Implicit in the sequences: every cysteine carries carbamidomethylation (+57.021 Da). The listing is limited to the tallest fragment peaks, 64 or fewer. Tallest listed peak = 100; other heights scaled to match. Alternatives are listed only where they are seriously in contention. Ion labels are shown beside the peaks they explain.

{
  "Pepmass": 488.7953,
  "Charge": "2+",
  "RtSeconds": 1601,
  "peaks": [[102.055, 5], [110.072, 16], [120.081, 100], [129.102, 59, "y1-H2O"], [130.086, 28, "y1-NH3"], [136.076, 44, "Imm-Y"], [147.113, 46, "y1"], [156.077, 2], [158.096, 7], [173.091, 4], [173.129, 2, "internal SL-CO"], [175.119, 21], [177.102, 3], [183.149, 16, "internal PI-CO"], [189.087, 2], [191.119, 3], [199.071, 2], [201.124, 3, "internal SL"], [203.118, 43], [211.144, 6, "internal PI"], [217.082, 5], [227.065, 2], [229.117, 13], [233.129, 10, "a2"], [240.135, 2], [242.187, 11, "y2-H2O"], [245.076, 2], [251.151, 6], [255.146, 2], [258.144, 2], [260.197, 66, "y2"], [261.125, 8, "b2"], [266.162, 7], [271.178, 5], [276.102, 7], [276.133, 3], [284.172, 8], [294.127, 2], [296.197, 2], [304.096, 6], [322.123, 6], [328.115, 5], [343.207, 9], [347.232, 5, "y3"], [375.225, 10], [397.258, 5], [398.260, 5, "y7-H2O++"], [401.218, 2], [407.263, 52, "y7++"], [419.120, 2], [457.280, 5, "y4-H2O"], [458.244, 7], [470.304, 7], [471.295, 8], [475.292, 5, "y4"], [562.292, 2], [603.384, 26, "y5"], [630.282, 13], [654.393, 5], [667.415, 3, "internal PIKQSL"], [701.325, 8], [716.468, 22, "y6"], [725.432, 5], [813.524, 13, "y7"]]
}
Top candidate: YPIKQSLK (high, 99%)
Modifications: none; Precursor error: +0.7 ppm; Intensity explained: 54%; Bonds covered: 7 of 7; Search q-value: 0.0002; Protein match: V-type proton ATPase subunit C 1 (ATP6V1C1, P21283); Observed mass: 975.576 Da; Order not shown by the fragments: none

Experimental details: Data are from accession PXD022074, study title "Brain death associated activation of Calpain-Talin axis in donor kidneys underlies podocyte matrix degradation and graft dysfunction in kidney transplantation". The sample under study is from Homo sapiens. Conditions of this sample: run type: fraction series; material: kidney cortex biopsy, pooled; fraction: gel slice 15. Protein cleavage by trypsin. Acquisition instrument: Q Exactive HF.